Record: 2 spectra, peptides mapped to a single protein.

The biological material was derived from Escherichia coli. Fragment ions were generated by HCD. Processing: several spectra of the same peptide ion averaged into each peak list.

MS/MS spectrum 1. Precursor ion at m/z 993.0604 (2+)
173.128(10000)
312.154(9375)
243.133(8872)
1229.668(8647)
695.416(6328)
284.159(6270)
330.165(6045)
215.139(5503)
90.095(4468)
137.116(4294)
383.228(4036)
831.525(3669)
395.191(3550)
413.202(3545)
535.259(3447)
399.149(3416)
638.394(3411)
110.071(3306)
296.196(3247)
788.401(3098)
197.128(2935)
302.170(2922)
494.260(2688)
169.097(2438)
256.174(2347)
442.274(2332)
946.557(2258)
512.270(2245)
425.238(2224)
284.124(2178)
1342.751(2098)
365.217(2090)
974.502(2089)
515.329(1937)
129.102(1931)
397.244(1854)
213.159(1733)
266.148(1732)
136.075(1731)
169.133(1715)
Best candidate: LESITVLPADDK[Label:13C(6)15N(2)]GPVSVTK[Label:13C(6)15N(2)] (prob. 0.99)
Peak annotations:
173.128(10000) = ?
312.154(9375) = b3-18
243.133(8872) = b2
1229.668(8647) = y12
695.416(6328) = y7
284.159(6270) = int PVS
330.165(6045) = b3
215.139(5503) = a2
90.095(4468) = ?
137.116(4294) = y1-18
383.228(4036) = int PVSV
831.525(3669) = y8
395.191(3550) = ?
413.202(3545) = ?
535.259(3447) = int PADDK[Label:13C(6)15N(2)]
399.149(3416) = int PADD
638.394(3411) = y6
110.071(3306) = ?
296.196(3247) = ?
788.401(3098) = ?
197.128(2935) = int PV
302.170(2922) = a3
494.260(2688) = ?
169.097(2438) = int PA
256.174(2347) = y2
442.274(2332) = y4
946.557(2258) = y9
512.270(2245) = ?
425.238(2224) = b4-18
284.124(2178) = int PAD
1342.751(2098) = y13
365.217(2090) = ?
974.502(2089) = ?
515.329(1937) = ?
129.102(1931) = ?
397.244(1854) = ?
213.159(1733) = int VL
266.148(1732) = int PVS-18
136.075(1731) = ?
169.133(1715) = int PV-28

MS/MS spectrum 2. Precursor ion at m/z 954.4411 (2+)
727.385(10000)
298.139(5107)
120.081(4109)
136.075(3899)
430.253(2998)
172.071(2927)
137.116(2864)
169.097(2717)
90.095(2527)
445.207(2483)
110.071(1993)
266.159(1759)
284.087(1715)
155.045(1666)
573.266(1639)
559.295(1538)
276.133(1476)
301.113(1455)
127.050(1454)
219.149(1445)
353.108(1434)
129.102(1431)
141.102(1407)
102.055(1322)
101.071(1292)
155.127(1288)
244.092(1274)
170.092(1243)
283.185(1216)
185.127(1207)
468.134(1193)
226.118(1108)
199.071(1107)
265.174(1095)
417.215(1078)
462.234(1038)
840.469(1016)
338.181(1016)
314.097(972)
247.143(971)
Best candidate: GNESDVYSSEIPAEFQK[Label:13C(6)15N(2)] (prob. 0.99)
Peak annotations:
727.385(10000) = y6
298.139(5107) = int PAE
120.081(4109) = imm. F
136.075(3899) = imm. Y
430.253(2998) = y3
172.071(2927) = b2
137.116(2864) = y1-18
169.097(2717) = int PA
90.095(2527) = ?
445.207(2483) = int PAEF
110.071(1993) = ?
266.159(1759) = y2-17
284.087(1715) = b3-17
155.045(1666) = b2-17
573.266(1639) = int PAEFQ
559.295(1538) = y4
276.133(1476) = int FQ
301.113(1455) = b3
127.050(1454) = ?
219.149(1445) = ?
353.108(1434) = ?
129.102(1431) = ?
141.102(1407) = int PA-28
102.055(1322) = imm. E
101.071(1292) = imm. Q
155.127(1288) = y1
244.092(1274) = int NE
170.092(1243) = ?
283.185(1216) = y2
185.127(1207) = ?
468.134(1193) = ?
226.118(1108) = ?
199.071(1107) = ?
265.174(1095) = y2-18
417.215(1078) = ?
462.234(1038) = ?
840.469(1016) = y7
338.181(1016) = ?
314.097(972) = ?
247.143(971) = ?

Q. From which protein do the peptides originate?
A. Valine--tRNA ligase (valS, P07118).

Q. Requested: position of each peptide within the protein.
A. GNESDVYSSEIPAEFQK (318-334), LESITVLPADDKGPVSVTK (850-868).

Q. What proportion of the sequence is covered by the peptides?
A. Sequence coverage is 4% (36 of 951 residues).